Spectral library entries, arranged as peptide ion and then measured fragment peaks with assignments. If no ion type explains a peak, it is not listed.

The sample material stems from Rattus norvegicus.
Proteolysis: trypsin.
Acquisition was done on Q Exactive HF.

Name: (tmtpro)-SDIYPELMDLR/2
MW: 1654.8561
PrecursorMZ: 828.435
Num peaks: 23
136.076 5 imm Y
175.119 22 y(1)
227.103 6 int(PE)
271.174 7 y(2)-NH3
288.203 100 y(2)
305.214 6 whole tag
340.187 5 int(PEL)
392.246 4 b(1)
507.273 25 b(2)
586.254 6 int(PELMD)
620.357 20 b(3)
647.355 13 y(5)
755.426 6 a(4)
783.421 34 b(4)
856.423 5 y(7)-NH3
873.449 17 y(7)
1009.516 13 b(6)
1036.513 11 y(8)
1122.600 4 b(7)
1149.597 41 y(9)
1264.625 6 y(10)
1368.668 14 b(9)
1655.863 92 parent
How sure: near certain

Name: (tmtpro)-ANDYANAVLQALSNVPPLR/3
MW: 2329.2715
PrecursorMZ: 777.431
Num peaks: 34
136.076 23 imm Y
158.092 3 y(1)-NH3
175.119 13 y(1)
186.087 7 int(AN)
242.150 6 int(LQ)
305.214 3 whole tag
313.187 5 int(LQA)
348.257 4 a(1)
376.252 2 b(1)
385.256 5 y(3)
465.282 11 y(4)-NH3
482.309 57 y(4)
581.378 6 y(5)
605.322 28 b(3)
695.420 9 y(6)
740.389 6 a(4)
768.385 33 b(4)
782.452 26 y(7)
839.422 46 b(5)
895.536 23 y(8)
953.465 35 b(6)
966.573 25 y(9)
996.506 3 a(7)
1024.502 100 b(7)
1076.622 3 y(10)-H2O
1077.608 5 y(10)-NH3
1094.634 23 y(10)
1106.546 3 b(8)-NH3
1123.571 36 b(8)
1207.716 26 y(11)
1236.654 13 b(9)
1306.786 6 y(12)
1364.716 2 b(10)
1435.751 15 b(11)
How sure: near certain

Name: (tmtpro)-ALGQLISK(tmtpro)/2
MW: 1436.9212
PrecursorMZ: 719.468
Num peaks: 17
305.214 11 whole tag
348.257 8 a(1)
376.251 29 b(1)
451.320 11 y(1)
489.335 12 b(2)
538.352 25 y(2)
546.357 6 b(3)
651.436 13 y(3)
674.415 22 b(4)
759.505 4 a(5)
764.520 11 y(4)
787.499 26 b(5)
900.583 21 b(6)
949.600 14 y(6)
987.615 7 b(7)
1062.684 12 y(7)
1437.931 100 parent
How sure: near certain

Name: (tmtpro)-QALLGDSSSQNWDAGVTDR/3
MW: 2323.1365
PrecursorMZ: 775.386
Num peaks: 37
159.092 12 imm W
175.119 25 y(1)
216.098 5 int(SQ)
286.140 8 int(LGD)
290.146 5 y(2)
374.167 4 y(3)-NH3
391.193 19 y(3)
433.273 20 b(1)
490.262 4 y(4)
504.310 55 b(2)
547.283 23 y(5)
589.399 8 a(3)
617.394 100 b(3)
618.320 52 y(6)
730.478 54 b(4)
733.347 51 y(7)
787.499 17 b(5)
902.526 28 b(6)
919.426 37 y(8)
971.548 4 b(7)-H2O
989.559 17 b(7)
1016.443 8 y(9)-NH3
1033.469 42 y(9)
1058.580 7 b(8)-H2O
1076.591 8 b(8)
1143.516 4 y(10)-H2O
1144.502 11 y(10)-NH3
1145.613 5 b(9)-H2O
1161.528 11 y(10)
1163.621 5 b(9)
1231.535 5 y(11)-NH3
1248.561 16 y(11)
1318.568 4 y(12)-NH3
1335.593 8 y(12)
1405.725 5 b(11)
1422.625 4 y(13)
1594.674 4 y(15)
How sure: near certain

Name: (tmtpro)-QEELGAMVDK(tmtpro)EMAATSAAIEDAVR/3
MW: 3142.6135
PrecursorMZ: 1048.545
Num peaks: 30
175.119 5 y(1)
345.224 8 y(3)
433.273 4 b(1)
691.358 4 b(3)
804.442 4 b(4)
861.462 3 b(5)
931.483 3 y(9)
932.499 4 b(6)
1032.533 6 y(10)
1063.542 3 b(7)
1103.569 6 y(11)
1174.606 6 y(12)
1277.637 7 b(9)
1305.647 6 y(13)
1434.692 4 y(14)
1709.940 3 b(10)
1838.980 7 b(11)
1866.990 15 y(15)
1970.021 5 b(12)
1982.016 4 y(16)
2041.058 5 b(13)
2112.093 3 b(14)
2212.135 4 y(18)
2340.185 5 y(20)
2442.250 3 b(18)
2453.272 3 y(21)
2582.311 2 y(22)
2711.356 4 y(23)
2799.405 3 b(21)
3143.619 100 parent
How sure: near certain